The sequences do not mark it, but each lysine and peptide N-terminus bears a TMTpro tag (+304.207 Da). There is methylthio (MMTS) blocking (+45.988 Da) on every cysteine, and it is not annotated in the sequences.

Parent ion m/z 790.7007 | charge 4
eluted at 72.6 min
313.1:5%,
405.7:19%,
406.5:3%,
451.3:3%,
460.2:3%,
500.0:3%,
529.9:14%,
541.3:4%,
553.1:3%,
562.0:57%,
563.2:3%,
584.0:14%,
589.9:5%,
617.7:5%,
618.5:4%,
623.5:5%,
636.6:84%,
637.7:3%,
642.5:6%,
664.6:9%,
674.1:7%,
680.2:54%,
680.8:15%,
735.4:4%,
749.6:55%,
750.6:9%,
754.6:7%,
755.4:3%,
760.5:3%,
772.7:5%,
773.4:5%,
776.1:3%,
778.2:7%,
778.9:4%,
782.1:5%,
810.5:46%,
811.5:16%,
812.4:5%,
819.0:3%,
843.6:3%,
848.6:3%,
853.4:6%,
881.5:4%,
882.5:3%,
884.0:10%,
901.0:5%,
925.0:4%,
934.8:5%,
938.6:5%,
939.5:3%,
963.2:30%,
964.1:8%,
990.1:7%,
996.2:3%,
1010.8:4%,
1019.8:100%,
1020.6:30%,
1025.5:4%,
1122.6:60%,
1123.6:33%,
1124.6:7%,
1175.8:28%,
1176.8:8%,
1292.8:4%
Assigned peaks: 460.2 y4; 810.5 y8; 405.7 y8(2+); 881.5 y9 +A; 938.6 y10 +G; 1025.5 y11 +S; 1122.6 y12 +P; 562.0 y12(2+); 529.9 b8(2+); 664.6 b11(2+) +PTA; 749.6 b13(2+) +GL; 848.6 b15(2+) +PT; 884.0 b16(2+) +A; 934.8 b17(2+) +T; 963.2 b18(2+) +G; 1019.8 b19(2+) +L; 1175.8 b23(2+); 811.5 y8+i; 882.5 y9+i; 939.5 y10+i; 1123.6 y12+i
Top hit: RPASTAGLPTAGLPTATGLPSGAPPGVATIR - 0.90
Modifications: only the fixed ones
Monoisotopic mass: 3158.7736 Da
Backbone bonds with an ion: 13 of 30
Protein's organism: Homo sapiens
Observed mass: 3158.774 Da
Stretches of unproven order: R1-L8, P9-A11, G12-L13, P14-T15, P24-V27, A28-R31

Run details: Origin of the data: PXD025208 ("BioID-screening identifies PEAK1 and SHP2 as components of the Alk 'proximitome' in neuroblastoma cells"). This sample is of Homo sapiens origin. Experimental condition: strain: neuroblastoma cell line expressing inducible ALK-BirA*; material: cells; extract: streptavidin pull-down of biotinylated proteins. Digested with trypsin. Acquisition: CID on Orbitrap Fusion Lumos. Expect fragment mass errors of up to 0.5 m/z.